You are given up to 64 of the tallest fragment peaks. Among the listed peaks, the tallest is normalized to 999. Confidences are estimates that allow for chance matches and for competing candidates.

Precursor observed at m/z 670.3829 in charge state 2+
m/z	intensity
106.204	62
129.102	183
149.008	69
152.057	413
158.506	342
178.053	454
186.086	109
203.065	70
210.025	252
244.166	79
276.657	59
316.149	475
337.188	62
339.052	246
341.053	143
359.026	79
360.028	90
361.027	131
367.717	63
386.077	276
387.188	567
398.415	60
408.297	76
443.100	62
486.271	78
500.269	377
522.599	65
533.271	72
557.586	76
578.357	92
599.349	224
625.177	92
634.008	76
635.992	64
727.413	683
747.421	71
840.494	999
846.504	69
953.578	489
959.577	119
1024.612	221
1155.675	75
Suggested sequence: SDIALIQIQNPK [0.99]
Modified residues: none; Mass error: +0.4 ppm; Matched intensity: 53%; Bond coverage: 8 of 11; Protein: Periplasmic serine endoprotease DegP (degP, P0C0V1); Taxon: Escherichia coli; Precursor neutral mass: 1338.751 Da; Residues whose order the peaks leave open: S1-D2, Q9-N10, P11-K12
Explained peaks: 129.102 is y1-H2O, 203.065 is b2, 244.166 is y2, 316.149 is b3, 387.188 is b4, 486.271 is y4, 500.269 is b5, 599.349 is y5, 727.413 is y6, 840.494 is y7, 953.578 is y8, 1024.612 is y9

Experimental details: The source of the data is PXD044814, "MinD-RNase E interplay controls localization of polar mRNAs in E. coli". The specimen is from Escherichia coli. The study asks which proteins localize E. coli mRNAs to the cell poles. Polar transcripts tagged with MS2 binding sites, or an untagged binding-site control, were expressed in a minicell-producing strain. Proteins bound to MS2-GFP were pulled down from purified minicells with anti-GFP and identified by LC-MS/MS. The sample: strain: chi1488 (minicell-producing); material: minicells (cell poles); extract: anti-GFP pull-down of MS2-GFP-bound RNA, on-bead tryptic digest. Digestion enzyme: trypsin. Instrument: Q Exactive Plus. Fragment peaks have been charge-reduced to 1+ wherever their charge could be determined.